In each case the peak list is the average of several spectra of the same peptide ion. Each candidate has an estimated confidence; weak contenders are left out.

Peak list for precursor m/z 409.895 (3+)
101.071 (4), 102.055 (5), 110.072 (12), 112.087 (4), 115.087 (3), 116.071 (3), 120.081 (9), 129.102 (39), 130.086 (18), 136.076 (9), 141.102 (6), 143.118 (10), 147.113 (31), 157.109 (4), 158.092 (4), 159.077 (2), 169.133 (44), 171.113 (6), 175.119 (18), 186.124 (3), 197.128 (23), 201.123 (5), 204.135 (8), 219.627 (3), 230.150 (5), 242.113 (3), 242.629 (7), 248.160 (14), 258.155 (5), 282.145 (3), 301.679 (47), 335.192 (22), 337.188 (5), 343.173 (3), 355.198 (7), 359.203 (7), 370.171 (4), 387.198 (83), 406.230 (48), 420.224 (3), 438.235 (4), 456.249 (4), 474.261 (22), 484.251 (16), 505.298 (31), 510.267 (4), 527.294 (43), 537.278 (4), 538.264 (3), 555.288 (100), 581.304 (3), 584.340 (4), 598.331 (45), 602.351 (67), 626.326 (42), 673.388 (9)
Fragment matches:
  147.11 y1 +K
  248.16 y2 +T
  335.19 y3 +S
  406.23 y4 +A
  505.30 y5 +V
  602.35 y6 +P
  301.68 y6 2+
  673.39 y7 +A
  258.16 b2 +RT
  387.20 b3 +E
  484.25 b4 +P
  242.63 b4 2+
  555.29 b5 +A
  626.33 b6 +A
  129.10 y1-H2O
  130.09 y1-NH3
  230.15 y2-H2O
  116.07 y2-NH3 2+
  584.34 y6-H2O
  370.17 b3-NH3
  537.28 b5-H2O
  538.26 b5-NH3
  359.20 a3
  527.29 a5
  598.33 a6
  143.12 int. VA-CO
  159.08 int. AS
  169.13 int. PV-CO
  171.11 int. VA
  197.13 int. PV
  337.19 int. PAAP
  355.20 int. PVAS
  456.25 int. PVAST
  102.06 E immonium
  112.09 R-NH3 immonium
Possible identities:
1) RTEPAAPVASTK [99%]
Theoretical neutral mass: 1226.6619 Da
Matched intensity: 86%
Bonds covered: 10 of 11
Protein: Cell division protein DamX (damX, P11557)
Residues: 285-296
Protein's organism: Escherichia coli

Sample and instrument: Sampled organism(s): Escherichia coli. Spectra were acquired by HCD fragmentation.